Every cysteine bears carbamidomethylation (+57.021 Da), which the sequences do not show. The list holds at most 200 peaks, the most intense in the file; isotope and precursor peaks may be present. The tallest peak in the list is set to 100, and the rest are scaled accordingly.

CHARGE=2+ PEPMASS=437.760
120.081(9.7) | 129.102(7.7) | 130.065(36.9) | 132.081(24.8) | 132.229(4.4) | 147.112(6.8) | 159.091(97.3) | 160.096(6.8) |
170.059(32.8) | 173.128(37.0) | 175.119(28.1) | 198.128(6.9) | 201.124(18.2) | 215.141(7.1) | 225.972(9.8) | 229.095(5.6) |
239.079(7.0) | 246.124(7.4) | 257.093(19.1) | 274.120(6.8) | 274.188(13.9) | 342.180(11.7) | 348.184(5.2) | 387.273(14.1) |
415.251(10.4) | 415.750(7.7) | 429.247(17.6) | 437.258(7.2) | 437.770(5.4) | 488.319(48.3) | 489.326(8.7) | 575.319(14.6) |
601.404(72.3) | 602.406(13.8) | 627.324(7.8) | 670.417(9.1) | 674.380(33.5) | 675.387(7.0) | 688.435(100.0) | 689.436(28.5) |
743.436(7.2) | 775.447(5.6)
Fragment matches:
  688.435 y6
  159.091 imm W
  601.404 y5
  488.319 y4
  173.128 SL-CO internal
  689.436 y6 isotope
  175.119 y1
  201.124 SL internal
  429.247 parent-NH3++
  387.273 y3
  274.188 y2
  602.406 y5 isotope
  489.326 y4 isotope
  246.124 a2
  215.141 LT internal
  274.120 b2
  160.096 imm W isotope
Match: WSLTLVR
Match confidence: 0.99
PTMs: none
Chemical formula: C41H67N11O10
Calculated mass: 873.5072 Da
Bond coverage: 6 of 6
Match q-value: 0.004
Precursor neutral mass: 873.505 Da
Stretches of unproven order: none

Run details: Material from Scophthalmus maximus was analysed. Experimental condition: material: liver lipid droplets; time: 48 hours post-injection; treatment: PBS injection (control). The protein sample was treated with trypsin for digestion. Instrument: Q Exactive HF (fragmentation by HCD).